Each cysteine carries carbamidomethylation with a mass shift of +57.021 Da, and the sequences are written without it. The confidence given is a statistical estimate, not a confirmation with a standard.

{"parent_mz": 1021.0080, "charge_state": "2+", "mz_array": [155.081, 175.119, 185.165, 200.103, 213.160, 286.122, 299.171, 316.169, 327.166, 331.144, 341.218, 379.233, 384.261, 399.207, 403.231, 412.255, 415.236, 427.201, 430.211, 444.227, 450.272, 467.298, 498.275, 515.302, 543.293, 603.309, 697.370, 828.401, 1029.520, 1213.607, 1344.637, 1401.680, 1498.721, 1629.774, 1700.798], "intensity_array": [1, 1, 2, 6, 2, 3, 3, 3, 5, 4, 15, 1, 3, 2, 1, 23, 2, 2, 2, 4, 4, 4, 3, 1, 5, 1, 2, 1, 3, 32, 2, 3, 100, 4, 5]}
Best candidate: LVQAMPGMPSPVTEAEVER (99%)
Molecular formula: C87H145N23O29S2
Precursor mass error: -0.3 ppm
Intensity explained: 88%
From protein: Putative Pyridoxamine 5'-phosphate oxidase (NVIE_028830, A0A060HNV4)
Location: 21-39
Species: Nitrososphaera viennensis
Residues whose order the peaks leave open: L1-V2, P9-S10, P11-E14, A15-E16, V17-E18
Fragment matches: 175.119 = y1 +R, 403.231 = y3 +VE, 603.309 = y5 +AE, 1029.520 = y9, 1213.607 = y11 +PS, 1344.637 = y12 +M, 1401.680 = y13 +G, 1498.721 = y14 +P, 1629.774 = y15 +M, 1700.798 = y16 +A, 213.160 = b2 +LV, 341.218 = b3 +Q, 412.255 = b4 +A, 543.293 = b5 +M, 697.370 = b7 +PG, 185.165 = a2, 384.261 = a4, 515.302 = a5, 155.081 = PG internal, 200.103 = QA internal, 286.122 = MPG internal, 299.171 = VQA internal, 331.144 = QAM internal, 430.211 = VQAM internal

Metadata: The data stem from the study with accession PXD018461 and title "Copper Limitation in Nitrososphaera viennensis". The biological material was derived from Nitrososphaera viennensis EN76. The sample: strain: EN76; material: cells; treatment: copper limitation (TETA chelator); time: 13 days; extract: TRIzol protein extract. The digest was prepared with trypsin. Instrument | Q Exactive Plus. Charge deconvolution was applied to those fragments whose charge was readable.